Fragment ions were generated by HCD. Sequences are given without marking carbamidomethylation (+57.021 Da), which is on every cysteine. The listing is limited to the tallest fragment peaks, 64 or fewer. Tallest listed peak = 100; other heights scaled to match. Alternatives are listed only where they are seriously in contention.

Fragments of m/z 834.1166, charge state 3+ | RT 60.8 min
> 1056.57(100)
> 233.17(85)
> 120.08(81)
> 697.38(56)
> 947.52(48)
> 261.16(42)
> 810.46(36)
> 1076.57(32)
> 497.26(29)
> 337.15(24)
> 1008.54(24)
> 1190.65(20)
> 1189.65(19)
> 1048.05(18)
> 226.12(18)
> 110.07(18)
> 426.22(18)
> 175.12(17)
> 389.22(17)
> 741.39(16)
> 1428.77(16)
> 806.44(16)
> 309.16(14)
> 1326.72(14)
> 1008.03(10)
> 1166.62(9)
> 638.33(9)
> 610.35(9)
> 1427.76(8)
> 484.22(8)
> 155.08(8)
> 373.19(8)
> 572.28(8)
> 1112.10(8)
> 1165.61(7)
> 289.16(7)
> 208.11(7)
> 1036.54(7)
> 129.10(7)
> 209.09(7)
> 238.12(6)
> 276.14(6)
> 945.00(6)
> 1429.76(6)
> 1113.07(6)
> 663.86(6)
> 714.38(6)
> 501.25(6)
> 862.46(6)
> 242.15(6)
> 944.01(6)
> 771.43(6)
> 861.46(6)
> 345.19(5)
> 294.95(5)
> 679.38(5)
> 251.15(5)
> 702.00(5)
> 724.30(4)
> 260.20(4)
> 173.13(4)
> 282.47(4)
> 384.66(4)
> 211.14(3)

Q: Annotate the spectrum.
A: y(1) +R at 175.12; y(2) +N at 289.16; y(3) +H at 426.22; y(4) +A at 497.26; y(5) +L at 610.35; y(6) +S at 697.38; y(7) +L at 810.46; y(8) +H at 947.52; y(9) +E at 1076.57; y(10) +L at 1189.65; y(11) +H at 1326.72; y(11)++ at 663.86; y(12) +T at 1427.76; y(12)++ at 714.38; y(14)++ +AL at 806.44; y(16)++ +FQ at 944.01; y(18)++ +GA at 1008.03; y(19)++ +P at 1056.57; b(2) +FL at 261.16; b(3) +Q at 389.22; y(6)-H2O at 679.38; y(15)-H2O++ at 861.46; y(19)-NH3++ at 1048.05; y(20)-NH3++ at 1112.10; a(2) at 233.17; int PG at 155.08; int QP at 226.12; int LQ at 242.15; int HL at 251.15; int FQ at 276.14; int PGAF at 373.19; int PGAFQ at 501.25; int PGAFQA at 572.28; imm(H) at 110.07; imm(F) at 120.08

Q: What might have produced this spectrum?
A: FLQPGAFQALTHLEHLSLAHNR (near certain)

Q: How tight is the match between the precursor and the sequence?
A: m/z calculated: 834.1118. Resulting error: +5.8 ppm.

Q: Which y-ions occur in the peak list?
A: y1, y2, y3, y4, y5, y6, y7, y8, y9, y10, y11, y12, y14, y16, y18 and y19.